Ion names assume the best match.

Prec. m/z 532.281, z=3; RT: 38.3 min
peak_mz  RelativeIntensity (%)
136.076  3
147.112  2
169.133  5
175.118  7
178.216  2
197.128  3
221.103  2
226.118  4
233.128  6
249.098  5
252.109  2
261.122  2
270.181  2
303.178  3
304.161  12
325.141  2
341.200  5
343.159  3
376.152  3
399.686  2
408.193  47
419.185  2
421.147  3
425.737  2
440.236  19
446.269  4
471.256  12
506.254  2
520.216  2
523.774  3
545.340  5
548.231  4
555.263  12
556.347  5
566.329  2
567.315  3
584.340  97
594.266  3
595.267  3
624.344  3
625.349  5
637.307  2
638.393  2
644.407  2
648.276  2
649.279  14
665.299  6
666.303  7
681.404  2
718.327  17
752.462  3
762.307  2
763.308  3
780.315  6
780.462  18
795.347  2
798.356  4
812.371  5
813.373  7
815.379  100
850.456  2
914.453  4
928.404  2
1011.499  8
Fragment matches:
- imm(Y), 136.076
- internal PV-28, 169.133
- y1, 175.118
- internal PV, 197.128
- internal PY-28, 233.128
- internal PY, 261.122
- y2, 303.178
- b7(2+), 341.200
- internal GDVA, 343.159
- internal PYD, 376.152
- y6(2+), 408.193
- y3, 440.236
- b5, 471.256
- y8(2+), 506.254
- y4, 555.263
- a6, 556.347
- b6-18, 566.329
- b6-17, 567.315
- b6, 584.340
- y5, 718.327
- a8, 752.462
- b8, 780.462
- y6-17, 798.356
- y6, 815.379
- y7, 914.453
- y8, 1011.499
Shortlist:
* KGDVALPVPYDHQR	high
Modified residues: none | Molecular formula: C71H111N21O21 | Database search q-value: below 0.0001 | Protein: Platelet-derived growth factor receptor beta (PDGFRB, P09619) | Position in protein: 164-177
Likely interfering peptide: GGHINDAFMTEDER, charge 3, m/z 531.23; its peaks: b3 252.109, y2 304.161, y3 419.185, y4 548.231, b6 594.266, y5 649.279, b7 665.299, y6 780.315, b8 812.371

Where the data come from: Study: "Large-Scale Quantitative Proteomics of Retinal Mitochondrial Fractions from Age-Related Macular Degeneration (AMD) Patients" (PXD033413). Species of origin: Homo sapiens. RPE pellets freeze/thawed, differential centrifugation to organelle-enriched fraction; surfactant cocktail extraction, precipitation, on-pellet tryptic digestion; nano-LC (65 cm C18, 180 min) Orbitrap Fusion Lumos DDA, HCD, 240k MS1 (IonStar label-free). Recorded for this sample: material: retinal pigment epithelium, organelle-enriched fraction; clinical group: no AMD (Minnesota Grading System stage 1). For digestion, trypsin was used. The mass spectrometer used for acquisition was Orbitrap Fusion Lumos.